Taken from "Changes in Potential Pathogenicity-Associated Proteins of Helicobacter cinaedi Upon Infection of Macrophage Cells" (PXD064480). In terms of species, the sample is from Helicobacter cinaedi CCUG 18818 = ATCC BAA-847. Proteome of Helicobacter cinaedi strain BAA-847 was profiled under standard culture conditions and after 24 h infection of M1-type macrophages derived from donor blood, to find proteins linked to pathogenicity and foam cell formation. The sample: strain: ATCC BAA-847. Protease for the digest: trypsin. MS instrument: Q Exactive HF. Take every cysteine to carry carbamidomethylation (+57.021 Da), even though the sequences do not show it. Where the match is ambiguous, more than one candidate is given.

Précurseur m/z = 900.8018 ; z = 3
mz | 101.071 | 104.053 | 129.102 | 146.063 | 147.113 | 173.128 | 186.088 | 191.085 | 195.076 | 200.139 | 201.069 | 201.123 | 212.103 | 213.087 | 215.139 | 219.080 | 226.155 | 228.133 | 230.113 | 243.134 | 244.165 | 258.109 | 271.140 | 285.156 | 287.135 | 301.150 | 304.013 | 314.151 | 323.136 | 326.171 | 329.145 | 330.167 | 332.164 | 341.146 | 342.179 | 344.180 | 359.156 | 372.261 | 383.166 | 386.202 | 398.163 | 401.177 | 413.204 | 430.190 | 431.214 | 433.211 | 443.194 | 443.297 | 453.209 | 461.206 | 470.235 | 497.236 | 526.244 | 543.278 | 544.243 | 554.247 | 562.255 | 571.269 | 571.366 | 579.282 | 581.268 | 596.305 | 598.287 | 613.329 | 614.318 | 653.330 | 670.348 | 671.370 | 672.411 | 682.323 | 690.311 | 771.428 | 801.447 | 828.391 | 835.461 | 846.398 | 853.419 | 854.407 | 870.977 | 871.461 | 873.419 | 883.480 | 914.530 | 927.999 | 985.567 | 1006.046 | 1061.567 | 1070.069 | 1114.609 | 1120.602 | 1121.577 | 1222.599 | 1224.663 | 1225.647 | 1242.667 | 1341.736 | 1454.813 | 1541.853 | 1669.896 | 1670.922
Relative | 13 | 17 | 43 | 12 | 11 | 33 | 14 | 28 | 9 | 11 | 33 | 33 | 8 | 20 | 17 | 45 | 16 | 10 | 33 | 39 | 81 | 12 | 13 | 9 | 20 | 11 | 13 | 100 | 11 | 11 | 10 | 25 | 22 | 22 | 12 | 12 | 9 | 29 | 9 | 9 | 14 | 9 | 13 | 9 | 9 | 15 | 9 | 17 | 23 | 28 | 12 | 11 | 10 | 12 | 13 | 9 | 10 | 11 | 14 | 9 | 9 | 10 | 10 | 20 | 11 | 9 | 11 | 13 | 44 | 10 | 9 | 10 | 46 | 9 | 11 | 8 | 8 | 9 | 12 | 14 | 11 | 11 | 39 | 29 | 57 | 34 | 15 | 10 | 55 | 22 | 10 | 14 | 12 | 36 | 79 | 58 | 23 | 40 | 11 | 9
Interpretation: MSLETQGVNAQSLVQEALETQAKPK
Conf.: 0.99
Modifications: none; Elemental formula: C114H194N32O41S; Calculated monoisotopic mass: 2699.3800 Da; Error: +1.3 ppm; Share of listed intensity explained: 79%; Protein match: Uncharacterized protein (HCBAA847_1766, A0AAI8MPG8); Residues: 232-256; Protein's organism: Helicobacter cinaedi
Ion assignments: 101.071 = imm. Q, 104.053 = imm. M, 129.102 = y1-H2O+, 147.113 = y1+, 173.128 = internal SL-CO, 186.088 = internal QG, 191.085 = a2+, 200.139 = internal AK, 201.069 = b2-H2O+, 201.123 = internal SL, 212.103 = internal TQ-H2O, 215.139 = internal LE-CO, 219.080 = b2+, 226.155 = y2-H2O+, 228.133 = internal VQ, 230.113 = internal TQ, 243.134 = internal LE, 244.165 = y2+, 258.109 = internal QE, 271.140 = internal GVN, 285.156 = internal QGV, 287.135 = internal TQG, 301.150 = internal TQA, 314.151 = b3-H2O+, 326.171 = internal LET-H2O, 329.145 = internal QEA, 330.167 = internal SLE, 332.164 = b3+, 341.146 = internal ETQ-H2O, 342.179 = internal GVNA, 344.180 = internal LET, 359.156 = internal ETQ, 372.261 = y3+, 386.202 = internal TQGV, 401.177 = internal NAQS, 430.190 = internal ETQA, 431.214 = internal SLET, 433.211 = a4+, 443.194 = b4-H2O+, 443.297 = y4+, 461.206 = b4+, 544.243 = b5-H2O+, 562.255 = b5+, 613.329 = y11-NH3++, 671.370 = y12++, 690.311 = b6+, 771.428 = y14++, 801.447 = y7+, 828.391 = b8-H2O+, 835.461 = y15++, 846.398 = b8+, 870.977 = y16++, 914.530 = y8+, 927.999 = y17++, 985.567 = y9+, 1006.046 = y19++, 1061.567 = y20-NH3++, 1070.069 = y20++, 1114.609 = y10+, 1120.602 = y21++, 1224.663 = y11-H2O+, 1225.647 = y11-NH3+, 1242.667 = y11+, 1341.736 = y12+, 1454.813 = y13+, 1541.853 = y14+, 1669.896 = y15+